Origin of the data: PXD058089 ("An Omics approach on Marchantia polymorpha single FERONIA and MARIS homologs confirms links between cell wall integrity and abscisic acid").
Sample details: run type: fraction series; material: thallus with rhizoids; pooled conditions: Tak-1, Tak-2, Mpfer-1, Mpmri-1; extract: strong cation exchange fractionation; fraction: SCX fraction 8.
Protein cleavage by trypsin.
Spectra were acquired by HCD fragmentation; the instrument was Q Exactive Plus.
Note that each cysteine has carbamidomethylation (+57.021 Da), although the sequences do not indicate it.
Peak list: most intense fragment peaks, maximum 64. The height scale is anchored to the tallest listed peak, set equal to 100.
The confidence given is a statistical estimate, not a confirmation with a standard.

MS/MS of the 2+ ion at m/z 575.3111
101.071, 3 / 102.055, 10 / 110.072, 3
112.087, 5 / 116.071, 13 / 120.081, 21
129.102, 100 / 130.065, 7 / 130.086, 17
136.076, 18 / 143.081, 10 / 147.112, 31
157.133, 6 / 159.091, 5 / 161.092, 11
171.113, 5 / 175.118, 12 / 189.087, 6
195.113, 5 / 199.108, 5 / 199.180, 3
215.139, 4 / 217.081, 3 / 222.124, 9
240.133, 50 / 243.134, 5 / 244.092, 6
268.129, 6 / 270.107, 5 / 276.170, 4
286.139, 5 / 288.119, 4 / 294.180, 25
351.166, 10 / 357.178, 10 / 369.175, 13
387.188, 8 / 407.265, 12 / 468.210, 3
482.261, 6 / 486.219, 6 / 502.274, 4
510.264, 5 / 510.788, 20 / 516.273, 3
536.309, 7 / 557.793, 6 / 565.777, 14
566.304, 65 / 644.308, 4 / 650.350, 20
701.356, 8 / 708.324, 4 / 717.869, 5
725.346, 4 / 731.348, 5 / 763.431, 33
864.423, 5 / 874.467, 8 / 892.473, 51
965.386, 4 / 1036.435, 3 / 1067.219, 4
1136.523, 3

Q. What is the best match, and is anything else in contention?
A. EKELNELFK
ID confidence: 99%

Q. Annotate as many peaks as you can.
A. [(147.11, "y1"), (294.18, "y2"), (407.27, "y3"), (536.31, "y4"), (650.35, "y5"), (763.43, "y6"), (892.47, "y7"), (510.79, "y8^2+"), (387.19, "b3"), (129.10, "y1-H2O"), (130.09, "y1-NH3"), (276.17, "y2-H2O"), (874.47, "y7-H2O"), (502.27, "y8-NH3^2+"), (240.13, "b2-H2O"), (369.18, "b3-H2O"), (482.26, "b4-H2O"), (725.35, "b6-H2O"), (102.06, "a1"), (566.30, "precursor-H2O^2+"), (215.14, "int(EL-CO)"), (243.13, "int(EL)"), (244.09, "int(NE)"), (357.18, "int(ELN)"), (486.22, "int(ELNE)"), (120.08, "F immonium")]

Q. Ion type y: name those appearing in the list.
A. y1, y2, y3, y4, y5, y6, y7 and y8.

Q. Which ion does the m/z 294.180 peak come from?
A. The identity of the m/z 294.180 peak is y2: the last 2 residues (FK), charge 1+.

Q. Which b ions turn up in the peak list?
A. b3.